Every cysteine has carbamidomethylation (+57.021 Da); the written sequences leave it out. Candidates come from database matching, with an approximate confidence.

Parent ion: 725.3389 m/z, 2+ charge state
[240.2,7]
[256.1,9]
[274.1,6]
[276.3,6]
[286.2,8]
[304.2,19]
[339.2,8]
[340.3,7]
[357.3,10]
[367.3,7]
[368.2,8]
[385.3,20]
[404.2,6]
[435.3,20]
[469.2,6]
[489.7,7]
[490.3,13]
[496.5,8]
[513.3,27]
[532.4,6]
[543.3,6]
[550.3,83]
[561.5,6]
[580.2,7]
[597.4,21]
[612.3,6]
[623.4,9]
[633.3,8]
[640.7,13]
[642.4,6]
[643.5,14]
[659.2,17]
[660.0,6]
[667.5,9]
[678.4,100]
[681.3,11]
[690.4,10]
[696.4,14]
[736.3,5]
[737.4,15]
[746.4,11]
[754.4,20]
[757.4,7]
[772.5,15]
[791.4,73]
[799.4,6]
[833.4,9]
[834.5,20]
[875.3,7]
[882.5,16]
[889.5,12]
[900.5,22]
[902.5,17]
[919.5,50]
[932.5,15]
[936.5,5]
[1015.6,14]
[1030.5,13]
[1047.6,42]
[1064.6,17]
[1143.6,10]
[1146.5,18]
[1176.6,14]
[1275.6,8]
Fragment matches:
ion	m/z
b(3)-H2O	256.1
b(3)	274.1
y(2)-H2O	286.2
y(2)	304.2
b(4)-H2O	385.3
y(3)	435.3
b(5)-H2O	513.3
y(4)-H2O	532.4
y(4)	550.3
b(6)-NH3	642.4
b(6)	659.2
y(5)	678.4
b(7)-H2O	754.4
b(7)	772.5
y(6)	791.4
b(8)-H2O	882.5
b(8)	900.5
y(7)-NH3	902.5
y(7)	919.5
b(9)	1015.6
y(8)-NH3	1030.5
y(8)	1047.6
b(10)	1146.5
y(9)	1176.6
Putative peptide: SSVEQQLQDMER (99%)
Formula: C57H96N18O24S
Calculated mass: 1448.6566 Da
Mass error: +4.6 ppm
Explained intensity: 63%
Bond coverage: 8 of 11
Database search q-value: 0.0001
Observed mass: 1448.663 Da
Residues the ladder does not order: S1-V3, E11-R12

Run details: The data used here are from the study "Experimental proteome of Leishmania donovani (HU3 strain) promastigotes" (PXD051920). The sample derives from Leishmania donovani. Deep proteome profiling of Leishmania donovani HU3 promastigotes used for proteogenomic re-annotation of the genome, including new protein-coding genes, N-terminal extensions and post-translational modifications. A single cultured sample was digested by different procedures (S-Trap or in-gel, trypsin or chymotrypsin) and analysed by LC-MS/MS; there are no experimental groups. The sample: strain: HU3; material: promastigote cells; time: mid-logarithmic growth phase; medium: RPMI with 10% fetal bovine serum and hemin. Digestion: trypsin. The mass spectrometer was LTQ Orbitrap Velos. Fragment m/z values are accurate only to about 0.5.